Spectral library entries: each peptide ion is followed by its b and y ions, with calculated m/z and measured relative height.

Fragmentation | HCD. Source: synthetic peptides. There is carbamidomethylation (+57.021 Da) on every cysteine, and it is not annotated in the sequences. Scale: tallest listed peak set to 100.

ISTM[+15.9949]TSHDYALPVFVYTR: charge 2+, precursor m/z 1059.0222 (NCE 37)
175.119 ... 17 "y1"
201.123 ... 5 "b2"
276.167 ... 6 "y2"
302.171 ... 1 "b3"
439.230 ... 12 "y3"
538.298 ... 12 "y4"
685.367 ... 14 "y5"
740.883 ... 6 "y12 2+"
784.435 ... 7 "y6"
881.488 ... 100 "y7"
889.372 ... 5 "b8"
994.572 ... 34 "y8"
1052.435 ... 5 "b9"
1065.609 ... 40 "y9"
1123.472 ... 6 "b10"
1228.672 ... 53 "y10"
1236.557 ... 4 "b11"
1343.699 ... 48 "y11"
1480.758 ... 21 "y12"
1567.790 ... 12 "y13"
1668.838 ... 6 "y14"

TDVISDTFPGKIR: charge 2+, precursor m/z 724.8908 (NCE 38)
175.119 ... 19 "y1"
217.082 ... 95 "b2"
288.203 ... 4 "y2"
316.150 ... 59 "b3"
416.298 ... 2 "y3"
429.234 ... 3 "b4"
473.319 ... 5 "y4"
510.777 ... 3 "y9 2+"
567.319 ... 2 "y10 2+"
570.372 ... 54 "y5"
717.441 ... 19 "y6"
818.488 ... 64 "y7"
933.515 ... 29 "y8"
1020.547 ... 100 "y9"
1133.631 ... 33 "y10"
1232.700 ... 5 "y11"

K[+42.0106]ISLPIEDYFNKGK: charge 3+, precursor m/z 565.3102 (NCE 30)
147.113 ... 1 "y1"
204.134 ... 4 "y2"
284.197 ... 12 "b2"
291.186 ... 4 "b5 2+"
332.229 ... 3 "y3"
371.229 ... 7 "b3"
378.706 ... 6 "y6 2+"
436.219 ... 6 "y7 2+"
446.272 ... 5 "y4"
484.313 ... 17 "b4"
500.740 ... 4 "y8 2+"
557.282 ... 2 "y9 2+"
581.366 ... 8 "b5"
593.341 ... 11 "y5"
605.809 ... 100 "y10 2+"
662.351 ... 7 "y11 2+"
694.450 ... 5 "b6"
705.867 ... 38 "y12 2+"
756.404 ... 11 "y6"
762.409 ... 6 "y13 2+"
871.431 ... 19 "y7"
938.519 ... 3 "b8"
1000.473 ... 24 "y8"
1113.557 ... 5 "y9"
1210.610 ... 14 "y10"

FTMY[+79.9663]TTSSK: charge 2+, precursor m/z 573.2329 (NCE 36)
147.113 ... 32 "y1"
234.145 ... 24 "y2"
249.123 ... 30 "b2"
262.140 ... 27 "y5 2+"
321.177 ... 47 "y3"
422.225 ... 44 "y4"
449.175 ... 22 "y7 2+"
499.699 ... 7 "y8 2+"
523.272 ... 56 "y5"
766.302 ... 100 "y6"
897.342 ... 99 "y7"
998.390 ... 39 "y8"

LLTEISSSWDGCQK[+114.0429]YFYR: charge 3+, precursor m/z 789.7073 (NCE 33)
175.119 ... 52 "y1"
227.175 ... 63 "b2"
243.129 ... 21 "y3 2+"
328.223 ... 22 "b3"
338.182 ... 40 "y2"
457.266 ... 18 "b4"
485.251 ... 63 "y3"
648.314 ... 91 "y4"
768.838 ... 29 "y10 2+"
855.870 ... 16 "y12 2+"
890.452 ... 61 "y5"
899.386 ... 33 "y13 2+"
1018.510 ... 50 "y6"
1178.541 ... 37 "y7"
1235.563 ... 100 "y8"
1350.590 ... 98 "y9"
1536.669 ... 26 "y10"
1710.733 ... 22 "y12"
1797.765 ... 18 "y13"

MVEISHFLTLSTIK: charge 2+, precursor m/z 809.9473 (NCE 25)
147.113 ... 29 "y1"
231.116 ... 36 "b2"
260.197 ... 21 "y2"
360.159 ... 86 "b3"
361.245 ... 14 "y3"
448.277 ... 21 "y4"
473.243 ... 21 "b4"
530.313 ... 21 "y9 2+"
561.361 ... 14 "y5"
573.830 ... 14 "y10 2+"
630.372 ... 50 "y11 2+"
662.408 ... 21 "y6"
694.893 ... 93 "y12 2+"
697.334 ... 21 "b6"
744.427 ... 36 "y13 2+"
775.492 ... 29 "y7"
844.402 ... 29 "b7"
922.561 ... 43 "y8"
957.486 ... 7 "b8"
1059.620 ... 57 "y9"
1146.652 ... 100 "y10"
1171.618 ... 14 "b10"
1259.736 ... 36 "y11"
1388.778 ... 36 "y12"
1472.782 ... 14 "b13"

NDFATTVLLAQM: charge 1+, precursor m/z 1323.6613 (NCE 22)
377.146 ... 4 "b3"
448.183 ... 5 "b4"
549.230 ... 6 "b5"
575.322 ... 16 "y5"
650.278 ... 13 "b6"
674.391 ... 9 "y6"
749.346 ... 49 "b7"
775.438 ... 7 "y7"
862.430 ... 96 "b8"
876.486 ... 4 "y8"
947.523 ... 10 "y9"
975.515 ... 92 "b9"
1046.552 ... 100 "b10"
1174.610 ... 29 "b11"

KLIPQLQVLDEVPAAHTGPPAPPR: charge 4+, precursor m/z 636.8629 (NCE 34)
175.119 ... 4 "y1"
242.186 ... 3 "b2"
272.172 ... 2 "y2"
290.694 ... 3 "b5 2+"
317.687 ... 4 "y6 2+"
347.237 ... 3 "b6 2+"
355.270 ... 43 "b3"
369.224 ... 18 "y3"
390.212 ... 3 "y12 3+"
411.266 ... 3 "b7 2+"
440.262 ... 3 "y4"
460.800 ... 4 "b8 2+"
465.251 ... 12 "y9 2+"
466.249 ... 2 "y14 3+"
500.770 ... 7 "y10 2+"
536.288 ... 6 "y11 2+"
537.314 ... 9 "y5"
580.382 ... 18 "b5"
584.815 ... 100 "y12 2+"
634.367 ... 28 "y6"
691.389 ... 31 "y7"
693.466 ... 10 "b6"
698.870 ... 3 "y14 2+"
730.727 ... 1 "y21 3+"
756.384 ... 11 "y15 2+"
792.436 ... 25 "y8"
812.926 ... 6 "y16 2+"
821.524 ... 16 "b7"
862.460 ... 2 "y17 2+"
920.593 ... 14 "b8"
929.495 ... 12 "y9"
1000.532 ... 5 "y10"
1033.677 ... 2 "b9"
1071.569 ... 4 "y11"
1148.704 ... 3 "b10"
1168.622 ... 27 "y12"
1277.746 ... 4 "b11"

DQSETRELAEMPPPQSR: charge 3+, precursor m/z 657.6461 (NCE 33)
175.119 ... 5 "y1"
244.093 ... 14 "b2"
244.135 ... 2 "y4 2+"
292.661 ... 20 "y5 2+"
331.125 ... 2 "b3"
341.188 ... 36 "y6 2+"
423.683 ... 1 "b7 2+"
480.225 ... 1 "b8 2+"
487.262 ... 16 "y4"
506.748 ... 1 "y9 2+"
515.744 ... 3 "b9 2+"
584.315 ... 36 "y5"
681.368 ... 100 "y6"
717.316 ... 2 "b6"
756.385 ... 5 "y13 2+"
812.408 ... 11 "y7"
820.907 ... 4 "y14 2+"
846.359 ... 6 "b7"
864.423 ... 20 "y15 2+"
941.451 ... 5 "y8"
959.443 ... 7 "b8"
1012.488 ... 3 "y9"
1030.480 ... 11 "b9"
1159.523 ... 37 "b10"
1290.563 ... 9 "b11"

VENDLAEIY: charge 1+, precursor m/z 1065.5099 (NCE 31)
182.081 ... 7 "y1"
229.118 ... 60 "b2"
295.165 ... 6 "y2"
343.161 ... 89 "b3"
458.188 ... 100 "b4"
571.272 ... 34 "b5"
642.309 ... 25 "b6"
771.352 ... 36 "b7"

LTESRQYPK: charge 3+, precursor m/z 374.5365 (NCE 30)
147.113 ... 13 "y1"
215.139 ... 4 "b2"
244.166 ... 58 "y2"
389.714 ... 27 "y6 2+"
407.229 ... 4 "y3"
454.235 ... 32 "y7 2+"
504.759 ... 100 "y8 2+"
691.389 ... 2 "y5"
715.373 ... 1 "b6"
778.421 ... 17 "y6"
907.463 ... 4 "y7"

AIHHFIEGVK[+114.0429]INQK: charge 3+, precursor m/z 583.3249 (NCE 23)
147.113 ... 31 "y1"
185.128 ... 22 "b2"
275.171 ... 7 "y2"
322.187 ... 26 "b3"
360.203 ... 28 "b6 2+"
372.722 ... 61 "y5 2+"
389.214 ... 58 "y3"
422.256 ... 25 "y6 2+"
424.724 ... 61 "b7 2+"
450.767 ... 46 "y7 2+"
453.235 ... 49 "b8 2+"
459.246 ... 17 "b4"
502.298 ... 85 "y4"
502.769 ... 40 "b9 2+"
515.288 ... 24 "y8 2+"
571.830 ... 7 "y9 2+"
606.315 ... 45 "b5"
623.838 ... 60 "b10 2+"
645.364 ... 8 "y10 2+"
680.380 ... 27 "b11 2+"
713.894 ... 52 "y11 2+"
719.399 ... 40 "b6"
737.402 ... 8 "b12 2+"
744.436 ... 100 "y5"
782.423 ... 65 "y12 2+"
801.431 ... 24 "b13 2+"
843.505 ... 17 "y6"
848.441 ... 42 "b7"
900.526 ... 45 "y7"
905.463 ... 44 "b8"
1004.531 ... 55 "b9"
1029.569 ... 34 "y8"

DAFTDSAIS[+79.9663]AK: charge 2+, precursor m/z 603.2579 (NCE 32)
147.113 ... 51 "y1"
187.071 ... 73 "b2"
334.140 ... 39 "b3"
385.148 ... 33 "y3"
435.187 ... 14 "b4"
569.269 ... 17 "y5"
656.302 ... 31 "y6"
771.328 ... 65 "y7"
872.376 ... 100 "y8"
1019.445 ... 17 "y9"